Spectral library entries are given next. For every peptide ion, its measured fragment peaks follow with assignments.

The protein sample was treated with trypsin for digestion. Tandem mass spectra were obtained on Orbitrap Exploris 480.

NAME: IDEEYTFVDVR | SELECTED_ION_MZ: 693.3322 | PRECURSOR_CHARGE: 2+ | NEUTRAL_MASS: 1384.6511
mass | rel_int | label
110.071 | 0.05 | 
120.081 | 0.07 | imm F
129.102 | 0.07 | 
130.086 | 0.02 | 
136.076 | 0.14 | imm Y
147.113 | 0.04 | 
157.133 | 0.03 | 
169.134 | 0.02 | 
172.072 | 0.03 | 
173.128 | 0.03 | 
175.119 | 0.14 | y1
183.113 | 0.07 | 
185.165 | 0.09 | 
201.123 | 0.19 | a2
213.087 | 0.03 | 
213.160 | 0.11 | 
217.082 | 0.06 | int DE-CO
229.118 | 0.36 | b2
231.098 | 0.04 | int EE-CO
241.082 | 0.04 | int EE-H2O
245.077 | 0.16 | int DE
249.124 | 0.02 | int TF
257.161 | 0.02 | y2-NH3
259.093 | 0.10 | int EE
265.119 | 0.04 | int YT
274.188 | 0.74 | y2
315.177 | 0.02 | 
330.166 | 0.03 | a3
340.150 | 0.02 | b3-H2O
342.202 | 0.14 | 
356.109 | 0.03 | int DEE-H2O
358.161 | 0.13 | b3
372.189 | 0.03 | y3-NH3
374.119 | 0.18 | int DEE
376.150 | 0.02 | 
381.187 | 0.04 | 
389.214 | 0.12 | y3
399.271 | 0.03 | 
404.146 | 0.02 | 
441.198 | 0.03 | 
459.211 | 0.03 | a4
463.218 | 0.02 | int TFVD
469.193 | 0.02 | b4-H2O
476.203 | 0.02 | 
487.201 | 0.05 | b4
488.283 | 0.13 | y4
505.192 | 0.03 | 
537.183 | 0.03 | int DEEY
605.242 | 0.02 | 
635.351 | 0.39 | y5
736.398 | 0.78 | y6
749.361 | 0.05 | 
881.482 | 0.28 | 
899.461 | 1.00 | y7
945.481 | 0.37 | 
1010.492 | 0.09 | y8-H2O
1028.505 | 0.48 | y8
1044.550 | 0.02 | 
1109.599 | 0.04 | 
1139.536 | 0.11 | y9-H2O
1157.546 | 0.56 | y9
1173.592 | 0.05 | 
1254.563 | 0.08 | y10-H2O
1272.574 | 0.77 | y10
Confidence in the match: confident, 99%